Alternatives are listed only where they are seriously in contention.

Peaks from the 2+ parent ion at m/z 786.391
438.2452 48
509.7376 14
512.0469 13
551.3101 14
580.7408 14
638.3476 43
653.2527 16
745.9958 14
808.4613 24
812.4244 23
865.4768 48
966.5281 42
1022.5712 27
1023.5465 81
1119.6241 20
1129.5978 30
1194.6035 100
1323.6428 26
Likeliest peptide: FTEGNGTGGISIYGAK (99%)
PTMs: none
Chemical formula: C69H106N18O24
Intensity explained: 63%
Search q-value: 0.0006
Peptide ends: one end was not made by the enzyme
Order not fixed by the main ion series: F1-T2, G4-N5, G9-I10, I12-K16
Assigned peaks: 551.31: y5 | 638.35: y6 | 808.46: y8 | 865.48: y9 | 966.53: y10 | 1023.55: y11 | 1194.60: y13 | 1323.64: y14

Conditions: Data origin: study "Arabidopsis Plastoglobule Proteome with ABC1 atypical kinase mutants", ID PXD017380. The sample comes from Arabidopsis thaliana. Enzyme: trypsin. The spectra were recorded on Q Exactive.